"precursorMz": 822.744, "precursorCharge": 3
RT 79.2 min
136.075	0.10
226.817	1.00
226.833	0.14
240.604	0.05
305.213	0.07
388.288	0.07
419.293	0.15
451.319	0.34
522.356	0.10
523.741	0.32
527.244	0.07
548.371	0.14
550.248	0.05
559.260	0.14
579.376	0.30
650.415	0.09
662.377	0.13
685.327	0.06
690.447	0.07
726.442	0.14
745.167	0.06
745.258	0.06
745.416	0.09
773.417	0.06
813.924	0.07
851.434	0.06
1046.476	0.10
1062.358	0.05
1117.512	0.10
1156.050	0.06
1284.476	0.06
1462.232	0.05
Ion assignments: [(451.319, "y1 +K[+304.2071]"), (522.356, "y2 +A"), (579.376, "y3 +G"), (726.442, "y4 +F"), (1046.476, "b6"), (1117.512, "b7 +A"), (136.075, "immonium Y"), (305.213, "intact tag")]
Candidates, best first:
* [+304.2071]-SM[+15.9949]SYQEAMELSYFGAK[+304.2071] (90%)
Formula: C97[13C]14H170N20[15N]4O34S2; Monoisotopic mass: 2465.2104 Da; Intensity explained: 29%; Bond coverage: 6 of 15; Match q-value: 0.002

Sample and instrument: Proteins were subjected to digestion with trypsin. Run on Orbitrap Fusion Lumos.